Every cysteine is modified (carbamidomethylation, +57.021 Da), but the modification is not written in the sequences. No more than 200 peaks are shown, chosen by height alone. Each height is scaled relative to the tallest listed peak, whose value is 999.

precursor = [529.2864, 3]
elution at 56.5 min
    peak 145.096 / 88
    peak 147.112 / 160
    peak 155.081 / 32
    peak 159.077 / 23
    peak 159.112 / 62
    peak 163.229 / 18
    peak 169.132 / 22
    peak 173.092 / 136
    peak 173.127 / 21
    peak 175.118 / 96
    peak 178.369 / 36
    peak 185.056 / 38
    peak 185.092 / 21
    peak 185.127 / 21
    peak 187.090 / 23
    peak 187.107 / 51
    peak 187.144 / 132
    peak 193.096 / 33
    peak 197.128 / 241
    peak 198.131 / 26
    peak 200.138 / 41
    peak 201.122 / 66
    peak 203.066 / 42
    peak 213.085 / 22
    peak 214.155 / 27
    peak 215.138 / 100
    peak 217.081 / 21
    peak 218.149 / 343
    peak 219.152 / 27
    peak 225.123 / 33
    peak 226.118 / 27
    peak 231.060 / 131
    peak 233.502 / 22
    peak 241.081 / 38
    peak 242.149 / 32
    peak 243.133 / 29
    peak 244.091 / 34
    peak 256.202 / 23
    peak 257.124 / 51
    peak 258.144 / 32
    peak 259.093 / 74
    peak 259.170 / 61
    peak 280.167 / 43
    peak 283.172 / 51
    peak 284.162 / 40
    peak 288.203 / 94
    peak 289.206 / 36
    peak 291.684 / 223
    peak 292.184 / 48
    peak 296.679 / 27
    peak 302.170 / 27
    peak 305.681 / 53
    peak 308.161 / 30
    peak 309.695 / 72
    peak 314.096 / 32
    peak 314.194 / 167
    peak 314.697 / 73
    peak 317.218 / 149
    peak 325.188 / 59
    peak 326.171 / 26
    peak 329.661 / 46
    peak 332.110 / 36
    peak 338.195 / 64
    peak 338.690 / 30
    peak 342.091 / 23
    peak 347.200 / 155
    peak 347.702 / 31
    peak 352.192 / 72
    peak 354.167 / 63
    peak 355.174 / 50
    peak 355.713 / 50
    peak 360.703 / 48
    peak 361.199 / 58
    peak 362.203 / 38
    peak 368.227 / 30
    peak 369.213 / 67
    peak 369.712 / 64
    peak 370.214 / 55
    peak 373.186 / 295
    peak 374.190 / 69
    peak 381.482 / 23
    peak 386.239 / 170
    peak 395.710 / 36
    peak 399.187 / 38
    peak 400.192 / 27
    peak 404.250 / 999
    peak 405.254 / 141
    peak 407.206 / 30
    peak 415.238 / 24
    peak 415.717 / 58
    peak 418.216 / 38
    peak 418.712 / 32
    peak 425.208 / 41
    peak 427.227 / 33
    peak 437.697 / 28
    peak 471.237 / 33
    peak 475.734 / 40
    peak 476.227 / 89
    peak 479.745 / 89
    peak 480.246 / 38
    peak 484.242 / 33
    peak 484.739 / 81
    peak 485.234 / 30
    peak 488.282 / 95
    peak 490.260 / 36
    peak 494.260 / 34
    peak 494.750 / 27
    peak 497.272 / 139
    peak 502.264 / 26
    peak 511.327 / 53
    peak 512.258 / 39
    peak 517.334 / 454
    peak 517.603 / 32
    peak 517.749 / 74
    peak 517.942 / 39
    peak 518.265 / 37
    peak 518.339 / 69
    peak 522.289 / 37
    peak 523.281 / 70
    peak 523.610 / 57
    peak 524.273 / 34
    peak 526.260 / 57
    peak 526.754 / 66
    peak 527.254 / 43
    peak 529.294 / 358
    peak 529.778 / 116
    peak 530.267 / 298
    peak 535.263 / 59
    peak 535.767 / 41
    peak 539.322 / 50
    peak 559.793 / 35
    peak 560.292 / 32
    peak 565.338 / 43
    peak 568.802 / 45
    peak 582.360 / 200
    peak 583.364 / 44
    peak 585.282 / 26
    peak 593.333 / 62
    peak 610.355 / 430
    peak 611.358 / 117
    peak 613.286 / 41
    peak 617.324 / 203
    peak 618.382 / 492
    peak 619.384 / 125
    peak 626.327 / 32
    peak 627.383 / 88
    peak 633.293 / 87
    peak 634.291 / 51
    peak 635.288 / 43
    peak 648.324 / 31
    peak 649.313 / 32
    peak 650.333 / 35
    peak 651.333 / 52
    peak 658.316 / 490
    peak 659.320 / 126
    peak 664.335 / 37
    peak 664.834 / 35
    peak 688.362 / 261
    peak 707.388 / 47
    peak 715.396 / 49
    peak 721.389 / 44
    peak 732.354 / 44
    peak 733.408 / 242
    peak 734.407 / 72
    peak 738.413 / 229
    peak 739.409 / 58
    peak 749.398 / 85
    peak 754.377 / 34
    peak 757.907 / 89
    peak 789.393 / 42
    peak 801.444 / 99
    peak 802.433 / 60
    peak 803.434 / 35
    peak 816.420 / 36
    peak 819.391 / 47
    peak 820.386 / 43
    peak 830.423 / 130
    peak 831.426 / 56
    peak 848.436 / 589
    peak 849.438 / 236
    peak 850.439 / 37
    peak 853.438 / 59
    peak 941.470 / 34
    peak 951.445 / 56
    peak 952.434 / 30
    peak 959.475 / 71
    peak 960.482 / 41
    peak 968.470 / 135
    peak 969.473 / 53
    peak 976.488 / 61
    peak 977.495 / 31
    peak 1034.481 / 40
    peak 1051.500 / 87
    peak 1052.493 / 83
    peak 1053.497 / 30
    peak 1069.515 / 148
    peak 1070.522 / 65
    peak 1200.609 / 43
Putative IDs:
1. ENSGLQPIETLSAVK: low, 55%
Fragment assignments: y1 = 147.112; y3(2+) = 159.112; b2 = 244.091; int SGL = 258.144; y5(2+) = 259.170; int TLS-H2O = 284.162; int TLS = 302.170; y6(2+) = 309.695; b3-NH3 = 314.096; y3 = 317.218; y4-H2O = 386.239; y4 = 404.250; y4 isotope = 405.254; y5 = 517.334; precursor-H2O(3+) = 523.281; y6 = 618.382; y6 isotope = 619.384; b9-NH3 = 951.445; b9 = 968.470; b9 isotope = 969.473; b10-H2O = 1051.500; b10 = 1069.515; b10 isotope = 1070.522

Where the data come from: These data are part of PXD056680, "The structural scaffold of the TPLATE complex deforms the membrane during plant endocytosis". The sample material stems from Arabidopsis thaliana. Cleavage enzyme: trypsin.